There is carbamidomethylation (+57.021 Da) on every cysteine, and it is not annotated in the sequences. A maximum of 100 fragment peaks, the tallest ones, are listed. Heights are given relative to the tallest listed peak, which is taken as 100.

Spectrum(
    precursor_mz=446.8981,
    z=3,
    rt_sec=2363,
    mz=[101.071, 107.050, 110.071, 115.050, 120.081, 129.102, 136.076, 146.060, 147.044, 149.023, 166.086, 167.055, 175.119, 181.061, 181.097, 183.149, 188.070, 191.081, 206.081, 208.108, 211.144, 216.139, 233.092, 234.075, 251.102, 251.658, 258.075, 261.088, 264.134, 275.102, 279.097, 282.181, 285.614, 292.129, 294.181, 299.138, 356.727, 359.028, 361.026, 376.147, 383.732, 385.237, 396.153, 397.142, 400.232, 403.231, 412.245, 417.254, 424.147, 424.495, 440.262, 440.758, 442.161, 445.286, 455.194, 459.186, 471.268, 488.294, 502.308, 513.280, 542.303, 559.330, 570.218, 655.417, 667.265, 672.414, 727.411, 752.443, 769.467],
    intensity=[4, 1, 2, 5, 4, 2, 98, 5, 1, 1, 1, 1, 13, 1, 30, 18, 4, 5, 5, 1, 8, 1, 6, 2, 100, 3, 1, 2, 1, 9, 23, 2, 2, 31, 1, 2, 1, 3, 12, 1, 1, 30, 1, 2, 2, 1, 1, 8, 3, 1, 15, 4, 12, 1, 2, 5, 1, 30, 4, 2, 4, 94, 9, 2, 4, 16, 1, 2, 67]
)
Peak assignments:
175.12	y1
417.25	y2
488.29	y3
559.33	y4
672.41	y5
769.47	y6
385.24	y6++
279.10	b2
442.16	b3
570.22	b4
667.27	b5
400.23	y2-NH3
471.27	y3-NH3
542.30	y4-NH3
752.44	y6-NH3
261.09	b2-H2O
424.15	b3-H2O
251.10	a2
183.15	int. PL-CO
211.14	int. PL
264.13	int. YQ-CO
282.18	int. PLA
292.13	int. YQ
455.19	int. YYQ
101.07	imm(Q)
136.08	imm(Y)
Best hit: DYYQPLAAK[+114.0429]R [99%]
Molecular formula: C60H91N17O18
Error: -0.2 ppm
Explained intensity: 79%
Observed mass: 1337.672 Da
Order not fixed by the main ion series: D1-Y2

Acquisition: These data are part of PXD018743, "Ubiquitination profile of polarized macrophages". Sample from Mus musculus. Experimental condition: material: macrophages; treatment: vehicle (PBS); extract: K-ε-GG ubiquitin remnant peptide enrichment. Proteins were digested with trypsin. Recorded with HCD fragmentation (instrument: Q Exactive).